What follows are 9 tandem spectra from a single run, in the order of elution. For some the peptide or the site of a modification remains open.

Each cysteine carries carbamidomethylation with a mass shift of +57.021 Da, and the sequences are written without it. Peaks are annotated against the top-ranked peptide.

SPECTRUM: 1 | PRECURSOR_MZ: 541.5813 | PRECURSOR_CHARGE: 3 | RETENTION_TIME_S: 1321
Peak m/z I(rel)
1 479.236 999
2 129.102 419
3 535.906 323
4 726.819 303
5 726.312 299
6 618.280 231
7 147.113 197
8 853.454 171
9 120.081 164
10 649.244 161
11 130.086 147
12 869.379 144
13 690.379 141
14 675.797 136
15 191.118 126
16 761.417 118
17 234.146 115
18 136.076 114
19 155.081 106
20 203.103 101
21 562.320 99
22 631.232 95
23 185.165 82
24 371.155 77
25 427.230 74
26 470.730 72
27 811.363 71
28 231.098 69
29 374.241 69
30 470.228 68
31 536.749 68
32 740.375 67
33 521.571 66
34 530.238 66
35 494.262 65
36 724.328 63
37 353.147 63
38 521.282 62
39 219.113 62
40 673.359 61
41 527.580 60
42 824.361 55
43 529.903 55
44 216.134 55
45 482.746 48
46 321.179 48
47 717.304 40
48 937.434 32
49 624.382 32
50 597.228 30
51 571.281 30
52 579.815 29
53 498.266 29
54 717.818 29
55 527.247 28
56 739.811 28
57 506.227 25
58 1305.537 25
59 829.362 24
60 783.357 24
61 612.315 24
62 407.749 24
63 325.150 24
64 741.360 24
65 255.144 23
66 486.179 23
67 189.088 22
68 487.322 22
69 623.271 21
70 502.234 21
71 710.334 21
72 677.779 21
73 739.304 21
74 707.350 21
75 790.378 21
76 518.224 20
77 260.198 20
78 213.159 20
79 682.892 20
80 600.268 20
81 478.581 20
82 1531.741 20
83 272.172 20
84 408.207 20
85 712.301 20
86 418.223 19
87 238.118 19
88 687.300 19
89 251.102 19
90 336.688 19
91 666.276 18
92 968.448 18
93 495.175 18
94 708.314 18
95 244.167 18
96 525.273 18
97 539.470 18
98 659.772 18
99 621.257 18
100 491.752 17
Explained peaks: {"147.113": "y(1)+ +K", "234.146": "y(2)+ +S", "321.179": "y(3)+ +S", "408.207": "y(4)+ +S", "571.281": "y(5)+ +Y", "479.236": "y(8)++ +TRE", "536.749": "y(9)++ +D", "618.280": "y(10)++ +Y", "675.797": "y(11)++ +D", "726.312": "y(12)++ +T", "666.276": "b(5)+", "129.102": "y(1)-H2O+", "130.086": "y(1)-NH3+", "216.134": "y(2)-H2O+", "470.228": "y(8)-H2O++", "470.730": "y(8)-NH3++", "717.304": "y(12)-H2O++", "717.818": "y(12)-NH3++", "255.144": "b(2)-H2O+", "371.155": "b(3)-NH3+", "649.244": "b(5)-NH3+", "518.224": "b(8)-NH3++", "535.906": "precursor-NH3+++", "251.102": "internal-YS", "495.175": "internal-TDYD", "136.076": "imm Y", "726.819": "y(12)++ iso1"}
Sequence: [Carbamyl]-KTDYDTREYSSSK
Est. probability: 0.99
Error: +0.0 ppm

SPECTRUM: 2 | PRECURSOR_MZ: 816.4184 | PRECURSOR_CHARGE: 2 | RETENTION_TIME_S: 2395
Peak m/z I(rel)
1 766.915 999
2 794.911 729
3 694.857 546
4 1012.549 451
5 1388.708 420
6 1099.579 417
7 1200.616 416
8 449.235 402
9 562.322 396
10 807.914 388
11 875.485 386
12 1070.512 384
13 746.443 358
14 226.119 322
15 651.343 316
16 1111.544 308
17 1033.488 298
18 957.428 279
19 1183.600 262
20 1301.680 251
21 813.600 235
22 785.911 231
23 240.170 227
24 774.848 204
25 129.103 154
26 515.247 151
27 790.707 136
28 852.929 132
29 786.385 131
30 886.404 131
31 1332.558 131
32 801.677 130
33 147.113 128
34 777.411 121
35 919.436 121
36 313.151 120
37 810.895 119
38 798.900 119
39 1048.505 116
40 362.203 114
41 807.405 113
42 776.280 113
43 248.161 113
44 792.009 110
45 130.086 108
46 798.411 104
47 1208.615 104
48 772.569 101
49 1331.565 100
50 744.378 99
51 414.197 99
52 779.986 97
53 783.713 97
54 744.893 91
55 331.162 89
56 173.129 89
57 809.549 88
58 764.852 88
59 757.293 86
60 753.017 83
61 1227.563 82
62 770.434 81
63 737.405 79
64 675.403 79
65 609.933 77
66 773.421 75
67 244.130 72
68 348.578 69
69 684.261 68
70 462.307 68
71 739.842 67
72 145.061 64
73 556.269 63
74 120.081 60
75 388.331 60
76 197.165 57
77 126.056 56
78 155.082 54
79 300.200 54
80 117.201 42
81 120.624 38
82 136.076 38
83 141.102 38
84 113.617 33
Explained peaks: {"147.113": "y(1)+ +K", "248.161": "y(2)+ +T", "362.203": "y(3)+ +N", "449.235": "y(4)+ +S", "562.322": "y(5)+ +L", "675.403": "y(6)+ +I", "746.443": "y(7)+ +A", "875.485": "y(8)+ +E", "1012.549": "y(9)+ +H", "1099.579": "y(10)+ +S", "1200.616": "y(11)+ +T", "1301.680": "y(12)+ +T", "651.343": "y(12)++", "1388.708": "y(13)+ +S", "694.857": "y(13)++", "145.061": "b(1)+ +[Carbamyl]-T", "244.130": "b(2)+ +V", "331.162": "b(3)+ +S", "886.404": "b(8)+", "957.428": "b(9)+ +A", "1070.512": "b(10)+ +I", "1183.600": "b(11)+ +L", "129.103": "y(1)-H2O+", "130.086": "y(1)-NH3+", "226.119": "b(2)-H2O+", "313.151": "b(3)-H2O+", "414.197": "b(4)-H2O+", "515.247": "b(5)-H2O+", "807.405": "precursor-H2O++", "807.914": "precursor-NH3++"}
Sequence: [Carbamyl]-TVSTTSHEAILSNTK
Est. probability: 0.99
Error: +3.7 ppm

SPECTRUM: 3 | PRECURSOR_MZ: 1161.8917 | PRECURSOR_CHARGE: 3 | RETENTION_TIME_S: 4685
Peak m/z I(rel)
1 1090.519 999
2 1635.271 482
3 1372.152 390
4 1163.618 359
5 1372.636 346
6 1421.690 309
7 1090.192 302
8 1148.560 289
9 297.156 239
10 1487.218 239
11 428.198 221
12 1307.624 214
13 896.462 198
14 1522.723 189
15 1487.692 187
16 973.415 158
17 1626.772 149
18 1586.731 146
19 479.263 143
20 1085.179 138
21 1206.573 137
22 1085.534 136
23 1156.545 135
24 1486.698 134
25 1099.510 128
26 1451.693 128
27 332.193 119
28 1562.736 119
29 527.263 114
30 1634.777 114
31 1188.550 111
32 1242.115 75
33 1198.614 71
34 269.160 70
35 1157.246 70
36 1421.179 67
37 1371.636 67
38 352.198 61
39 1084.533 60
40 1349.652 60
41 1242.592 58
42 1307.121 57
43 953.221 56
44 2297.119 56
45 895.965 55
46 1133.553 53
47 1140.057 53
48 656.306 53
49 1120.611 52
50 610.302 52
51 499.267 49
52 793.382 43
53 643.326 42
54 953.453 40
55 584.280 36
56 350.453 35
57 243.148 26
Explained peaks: {"332.193": "y(3)+ +GQK", "479.263": "y(4)+ +F", "610.302": "y(5)+ +M", "1099.510": "y(9)+", "1349.652": "y(11)+ +HL", "895.965": "y(15)++", "1148.560": "y(20)++", "1371.636": "y(24)++", "1421.179": "y(25)++ +V", "1486.698": "y(26)++ +M", "1634.777": "y(30)++", "1090.192": "y(30)+++", "643.326": "b(7)+", "1188.550": "b(12)+", "1307.121": "b(25)++", "1140.057": "y(20)-NH3++", "352.198": "b(4)-H2O+", "1090.519": "y(30)+++ iso1"}
Sequence: SKPGAAMVEMADGYAVDRAITHLNNNFMFGQK
Est. probability: 0.90
Error: -0.0 ppm

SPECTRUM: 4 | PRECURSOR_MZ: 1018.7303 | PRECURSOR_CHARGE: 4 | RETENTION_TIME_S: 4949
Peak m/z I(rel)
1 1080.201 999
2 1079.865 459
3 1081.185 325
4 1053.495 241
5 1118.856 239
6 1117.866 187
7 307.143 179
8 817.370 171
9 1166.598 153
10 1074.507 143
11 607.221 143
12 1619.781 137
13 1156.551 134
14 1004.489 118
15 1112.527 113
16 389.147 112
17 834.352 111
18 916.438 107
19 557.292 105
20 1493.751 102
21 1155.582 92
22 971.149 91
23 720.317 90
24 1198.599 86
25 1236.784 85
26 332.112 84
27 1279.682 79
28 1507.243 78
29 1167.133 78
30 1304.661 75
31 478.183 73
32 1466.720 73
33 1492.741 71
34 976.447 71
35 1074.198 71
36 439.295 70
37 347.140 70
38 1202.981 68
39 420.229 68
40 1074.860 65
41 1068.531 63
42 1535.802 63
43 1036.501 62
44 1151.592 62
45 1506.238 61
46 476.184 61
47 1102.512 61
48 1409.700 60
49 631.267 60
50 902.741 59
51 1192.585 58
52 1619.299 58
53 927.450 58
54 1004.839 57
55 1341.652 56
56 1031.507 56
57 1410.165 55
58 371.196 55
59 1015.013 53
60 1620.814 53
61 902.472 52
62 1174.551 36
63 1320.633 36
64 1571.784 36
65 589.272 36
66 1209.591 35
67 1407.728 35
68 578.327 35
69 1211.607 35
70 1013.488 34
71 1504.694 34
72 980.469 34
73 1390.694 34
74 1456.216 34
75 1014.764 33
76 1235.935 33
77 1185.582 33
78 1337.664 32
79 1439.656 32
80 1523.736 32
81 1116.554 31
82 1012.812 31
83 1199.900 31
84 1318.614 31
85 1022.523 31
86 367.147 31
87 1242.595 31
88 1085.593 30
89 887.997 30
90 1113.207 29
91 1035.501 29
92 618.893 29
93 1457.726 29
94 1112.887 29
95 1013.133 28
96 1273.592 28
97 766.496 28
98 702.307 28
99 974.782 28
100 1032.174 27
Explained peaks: {"307.143": "y(2)+ +CK", "420.229": "y(3)+ +I", "557.292": "y(4)+ +H", "817.370": "y(6)+ +ME", "916.438": "y(7)+ +V", "1053.495": "y(8)+ +H", "1166.598": "y(9)+ +I", "1279.682": "y(10)+ +L", "1407.728": "y(11)+ +Q", "1535.802": "y(12)+ +Q", "1506.238": "y(25)++", "1004.489": "y(25)+++", "1619.299": "y(27)++ +PE", "1079.865": "y(27)+++", "1117.866": "y(28)+++ +N", "1155.582": "y(29)+++ +L", "1198.599": "y(30)+++ +E", "478.183": "b(4)+", "607.221": "b(5)+ +E", "720.317": "b(6)+ +L", "834.352": "b(7)+ +N", "1035.501": "y(8)-H2O+", "1390.694": "y(11)-NH3+", "332.112": "b(3)-H2O+", "702.307": "b(6)-H2O+", "347.140": "internal-SMQ", "371.196": "internal-QEL", "476.184": "internal-SMQE", "1036.501": "y(8)-H2O+ iso1", "1080.201": "y(27)+++ iso1"}
Sequence: MSMQELNPETSTDCDARQISLQQQLIHVMEHICK at M+1
Est. probability: 0.55
Other possibilities: MSMQELNPETSTDCDARQ[Deamidated]ISLQQQLIHVMEHICK (confidence 0.15); MSMQELNPETSTDCDARQISLQ[Deamidated]QQLIHVMEHICK (confidence 0.15)

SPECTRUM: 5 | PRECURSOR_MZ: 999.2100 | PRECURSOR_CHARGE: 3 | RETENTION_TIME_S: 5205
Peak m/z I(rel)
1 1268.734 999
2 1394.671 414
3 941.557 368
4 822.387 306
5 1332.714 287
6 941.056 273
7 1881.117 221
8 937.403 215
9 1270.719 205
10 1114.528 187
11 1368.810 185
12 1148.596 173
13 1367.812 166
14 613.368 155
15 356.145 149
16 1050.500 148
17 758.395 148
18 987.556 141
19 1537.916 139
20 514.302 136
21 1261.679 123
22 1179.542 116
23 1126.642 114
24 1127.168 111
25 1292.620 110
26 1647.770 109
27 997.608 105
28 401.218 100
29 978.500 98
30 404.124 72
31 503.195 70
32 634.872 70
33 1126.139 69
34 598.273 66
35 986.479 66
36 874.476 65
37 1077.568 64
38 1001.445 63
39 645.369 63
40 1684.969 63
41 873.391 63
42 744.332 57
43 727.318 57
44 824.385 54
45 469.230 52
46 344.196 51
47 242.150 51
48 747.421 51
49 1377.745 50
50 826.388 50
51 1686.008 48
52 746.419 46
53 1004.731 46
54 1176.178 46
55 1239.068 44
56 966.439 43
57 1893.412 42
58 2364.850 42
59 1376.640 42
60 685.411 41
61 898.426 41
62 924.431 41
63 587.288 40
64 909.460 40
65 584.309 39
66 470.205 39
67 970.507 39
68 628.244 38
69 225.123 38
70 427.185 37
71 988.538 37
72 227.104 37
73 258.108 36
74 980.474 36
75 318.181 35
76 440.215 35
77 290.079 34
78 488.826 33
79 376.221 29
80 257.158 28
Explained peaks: {"645.369": "y(6)+", "746.419": "y(7)+ +T", "874.476": "y(8)+ +Q", "987.556": "y(9)+ +I", "1268.734": "y(12)+ +PAI", "634.872": "y(12)++", "1367.812": "y(13)+ +V", "1537.916": "y(15)+ +GI", "1684.969": "y(16)+ +F", "1881.117": "y(18)+ +PV", "941.056": "y(18)++", "997.608": "y(19)++ +I", "1126.139": "y(21)++ +QE", "242.150": "b(2)+ +LQ", "744.332": "b(6)+", "1001.445": "b(8)+ +QE", "1114.528": "b(9)+ +I", "225.123": "b(2)-NH3+", "628.244": "b(5)-NH3+", "727.318": "b(6)-NH3+", "1292.620": "b(11)-H2O+", "318.181": "internal-FGI", "344.196": "internal-PVF", "401.218": "internal-PVFG", "404.124": "internal-CEN", "503.195": "internal-CENV", "514.302": "internal-PVFGI", "613.368": "internal-PVFGIV", "747.421": "y(7)+ iso1", "941.557": "y(18)++ iso1", "1126.642": "y(21)++ iso1", "1368.810": "y(13)+ iso1"}
Sequence: LQCENVQEIPVFGIVPAIIQTPSRGTK at M+1
Est. probability: 0.90

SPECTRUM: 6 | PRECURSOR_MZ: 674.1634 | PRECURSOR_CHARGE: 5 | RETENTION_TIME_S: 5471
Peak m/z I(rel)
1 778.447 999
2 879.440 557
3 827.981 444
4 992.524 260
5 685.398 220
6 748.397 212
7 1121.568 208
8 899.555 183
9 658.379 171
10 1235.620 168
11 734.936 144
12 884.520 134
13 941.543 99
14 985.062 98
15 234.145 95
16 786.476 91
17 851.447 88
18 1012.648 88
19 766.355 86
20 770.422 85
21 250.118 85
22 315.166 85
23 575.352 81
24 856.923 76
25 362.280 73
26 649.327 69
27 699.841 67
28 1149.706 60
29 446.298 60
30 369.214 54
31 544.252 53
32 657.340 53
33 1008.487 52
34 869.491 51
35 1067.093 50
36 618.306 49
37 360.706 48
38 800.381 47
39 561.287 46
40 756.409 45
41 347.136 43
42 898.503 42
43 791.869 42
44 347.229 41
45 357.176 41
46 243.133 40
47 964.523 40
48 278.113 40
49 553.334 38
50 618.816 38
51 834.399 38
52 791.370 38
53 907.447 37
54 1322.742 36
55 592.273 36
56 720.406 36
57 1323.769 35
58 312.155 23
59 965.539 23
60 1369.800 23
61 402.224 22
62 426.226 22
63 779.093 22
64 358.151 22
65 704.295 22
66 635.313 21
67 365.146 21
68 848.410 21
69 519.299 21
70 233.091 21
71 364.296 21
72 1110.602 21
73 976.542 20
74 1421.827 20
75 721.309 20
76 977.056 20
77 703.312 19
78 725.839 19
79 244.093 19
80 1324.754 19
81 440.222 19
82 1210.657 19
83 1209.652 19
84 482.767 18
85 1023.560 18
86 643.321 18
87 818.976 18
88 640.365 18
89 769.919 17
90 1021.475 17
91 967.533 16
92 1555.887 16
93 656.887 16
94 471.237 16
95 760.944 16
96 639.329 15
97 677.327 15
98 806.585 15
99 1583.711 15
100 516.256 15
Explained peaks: {"234.145": "y(2)+ +SK", "347.229": "y(3)+ +I", "446.298": "y(4)+ +V", "658.379": "y(6)+ +PD", "786.476": "y(7)+ +K", "899.555": "y(8)+ +I", "1012.648": "y(9)+ +I", "1149.706": "y(10)+ +H", "575.352": "y(10)++", "656.887": "y(11)++ +Y", "1369.800": "y(12)+ +G", "685.398": "y(12)++", "734.936": "y(13)++ +V", "1555.887": "y(14)+ +S", "778.447": "y(14)++", "519.299": "y(14)+++", "827.981": "y(15)++ +V", "884.520": "y(16)++ +L", "941.543": "y(17)++ +N", "985.062": "y(18)++ +S", "649.327": "b(5)+", "748.397": "b(6)+ +V", "879.440": "b(7)+ +M", "440.222": "b(7)++", "992.524": "b(8)+ +L", "1121.568": "b(9)+ +E", "561.287": "b(9)++", "1235.620": "b(10)+ +N", "618.306": "b(10)++", "699.841": "b(11)++ +Y", "800.381": "b(13)++ +SN", "856.923": "b(14)++ +L", "640.365": "y(6)-H2O+", "818.976": "y(15)-H2O++", "976.542": "y(18)-NH3++", "791.370": "b(13)-H2O++", "791.869": "b(13)-NH3++", "848.410": "b(14)-NH3++", "720.406": "a(6)+", "851.447": "a(7)+", "964.523": "a(8)+", "243.133": "internal-LE", "244.093": "internal-EN", "250.118": "internal-NY-CO", "278.113": "internal-NY", "312.155": "internal-PDV", "315.166": "internal-SNL", "347.136": "internal-NYS-H2O", "357.176": "internal-LEN", "358.151": "internal-GYH", "365.146": "internal-NYS", "471.237": "internal-GYHI"}
Sequence: ITYRDVMLENYSNLVSVGYHIIKPDVISK
Est. probability: 0.99
Error: +3.3 ppm

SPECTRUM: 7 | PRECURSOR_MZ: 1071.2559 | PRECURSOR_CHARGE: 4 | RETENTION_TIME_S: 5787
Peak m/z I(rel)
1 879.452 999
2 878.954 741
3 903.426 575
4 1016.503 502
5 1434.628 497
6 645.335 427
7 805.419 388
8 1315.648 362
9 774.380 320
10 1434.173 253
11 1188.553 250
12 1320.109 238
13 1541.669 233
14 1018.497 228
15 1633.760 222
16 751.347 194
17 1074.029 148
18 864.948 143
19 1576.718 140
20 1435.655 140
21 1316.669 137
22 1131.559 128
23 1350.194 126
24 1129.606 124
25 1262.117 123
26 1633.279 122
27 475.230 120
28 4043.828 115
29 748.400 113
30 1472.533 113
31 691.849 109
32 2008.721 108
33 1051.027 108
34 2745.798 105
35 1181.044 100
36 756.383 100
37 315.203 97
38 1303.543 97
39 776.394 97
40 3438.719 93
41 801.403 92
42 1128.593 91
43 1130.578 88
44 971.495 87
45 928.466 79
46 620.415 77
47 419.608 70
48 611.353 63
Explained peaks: {"315.203": "y(3)+ +APK", "475.230": "y(4)+ +C", "645.335": "y(6)+ +GL", "774.380": "y(7)+ +E", "903.426": "y(8)+ +E", "1016.503": "y(9)+ +L", "1129.606": "y(10)+ +L", "1315.648": "y(12)+ +DA", "691.849": "b(12)++", "748.400": "b(13)++ +L", "805.419": "b(14)++ +N", "878.954": "b(15)++ +F", "1188.553": "b(20)++", "1262.117": "b(21)++ +F", "1576.718": "b(27)++", "1633.279": "b(28)++ +L", "756.383": "y(7)-H2O+", "1541.669": "y(27)-NH3++", "879.452": "b(15)++ iso1"}
Sequence: AIVQRDRVDEEALNFPYEDDFDNDVDALLEEGLCAPK at M+1
Est. probability: 0.70
Other possibilities: AIVQRDRVDEEALNFPYEDDFDN[Deamidated]DVDALLEEGLCAPK (confidence 0.20)

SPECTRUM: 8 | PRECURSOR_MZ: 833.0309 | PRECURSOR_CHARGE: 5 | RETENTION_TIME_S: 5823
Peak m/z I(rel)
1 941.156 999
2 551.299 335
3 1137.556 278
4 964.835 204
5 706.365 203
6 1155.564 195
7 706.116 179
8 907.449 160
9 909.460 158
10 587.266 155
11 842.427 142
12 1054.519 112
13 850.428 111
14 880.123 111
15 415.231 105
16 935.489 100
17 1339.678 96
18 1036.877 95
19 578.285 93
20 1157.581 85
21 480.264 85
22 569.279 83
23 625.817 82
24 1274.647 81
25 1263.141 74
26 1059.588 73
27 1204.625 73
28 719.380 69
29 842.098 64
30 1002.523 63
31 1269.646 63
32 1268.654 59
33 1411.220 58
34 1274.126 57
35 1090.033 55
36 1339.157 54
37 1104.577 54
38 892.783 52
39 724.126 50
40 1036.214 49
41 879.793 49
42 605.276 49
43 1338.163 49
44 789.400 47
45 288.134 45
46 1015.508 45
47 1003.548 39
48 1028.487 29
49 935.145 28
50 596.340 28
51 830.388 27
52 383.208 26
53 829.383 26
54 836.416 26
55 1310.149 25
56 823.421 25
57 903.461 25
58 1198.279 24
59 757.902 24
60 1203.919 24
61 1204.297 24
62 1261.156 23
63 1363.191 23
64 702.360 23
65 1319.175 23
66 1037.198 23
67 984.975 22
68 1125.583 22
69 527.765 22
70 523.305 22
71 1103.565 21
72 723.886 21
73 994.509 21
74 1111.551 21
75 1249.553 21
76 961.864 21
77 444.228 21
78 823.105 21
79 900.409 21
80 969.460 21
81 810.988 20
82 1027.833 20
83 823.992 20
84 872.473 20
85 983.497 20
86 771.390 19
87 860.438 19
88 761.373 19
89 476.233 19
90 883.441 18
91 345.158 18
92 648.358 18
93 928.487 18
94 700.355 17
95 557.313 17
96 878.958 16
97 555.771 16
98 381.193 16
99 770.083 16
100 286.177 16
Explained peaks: {"596.340": "y(10)++", "757.902": "y(13)++ +HGE", "1002.523": "y(17)++", "842.098": "y(22)+++", "1319.175": "y(23)++ +L", "879.793": "y(23)+++", "1411.220": "y(25)++ +PS", "941.156": "y(25)+++", "964.835": "y(26)+++ +A", "1036.214": "y(28)+++ +TL", "551.299": "b(5)+", "648.358": "b(6)+ +P", "719.380": "b(7)+ +A", "850.428": "b(8)+ +M", "907.449": "b(9)+ +G", "1054.519": "b(10)+ +F", "1155.564": "b(11)+ +T", "1268.654": "b(12)+ +L", "1339.678": "b(13)+ +A", "1274.126": "b(24)++", "928.487": "b(26)+++ +VH", "1310.149": "y(23)-H2O++", "1137.556": "b(11)-H2O+", "523.305": "a(5)+", "286.177": "internal-TLA", "381.193": "internal-PPW", "383.208": "internal-PWV", "480.264": "internal-PPWV", "605.276": "internal-PAMGFT", "842.427": "y(22)+++ iso1", "880.123": "y(23)+++ iso1"}
Sequence: APPWVPAMGFTLAPSLGCFVGSRFVHGEGLRWYAGLQK at M+1
Est. probability: 0.90

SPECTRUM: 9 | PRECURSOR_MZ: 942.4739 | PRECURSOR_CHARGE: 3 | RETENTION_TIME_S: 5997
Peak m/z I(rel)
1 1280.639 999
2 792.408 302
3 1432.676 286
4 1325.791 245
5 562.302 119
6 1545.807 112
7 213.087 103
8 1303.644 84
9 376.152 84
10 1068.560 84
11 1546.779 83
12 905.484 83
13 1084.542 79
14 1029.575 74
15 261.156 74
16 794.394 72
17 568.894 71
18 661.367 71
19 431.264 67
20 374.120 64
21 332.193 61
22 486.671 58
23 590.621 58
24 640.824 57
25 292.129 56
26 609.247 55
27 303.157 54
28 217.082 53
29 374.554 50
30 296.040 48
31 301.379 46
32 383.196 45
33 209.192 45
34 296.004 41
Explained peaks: {"261.156": "y(2)+ +NK", "332.193": "y(3)+ +A", "431.264": "y(4)+ +V", "562.302": "y(5)+ +M", "661.367": "y(6)+ +V", "792.408": "y(7)+ +M", "905.484": "y(8)+ +I", "1068.560": "y(9)+ +Y", "1280.639": "y(11)+ +PD", "640.824": "y(11)++", "1303.644": "b(12)+", "1432.676": "b(13)+ +E", "1545.807": "b(14)+ +L", "213.087": "internal-PD", "292.129": "internal-GAY", "374.120": "internal-DEE", "376.152": "internal-PDY"}
Sequence: GKLQELGAYVDEELPDYIMVMVANK
Est. probability: 0.90
Error: -1.0 ppm

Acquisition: Sample from Homo sapiens. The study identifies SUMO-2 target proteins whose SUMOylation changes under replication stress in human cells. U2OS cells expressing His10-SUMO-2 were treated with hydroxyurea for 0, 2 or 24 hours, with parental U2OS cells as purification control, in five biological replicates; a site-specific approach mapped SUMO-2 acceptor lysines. The sample: strain: U2OS; treatment: hydroxyurea; time: 24 h; extract: His10-SUMO-2 conjugate purification (denaturing). Enzyme used for proteolysis: trypsin. Fragmentation by HCD.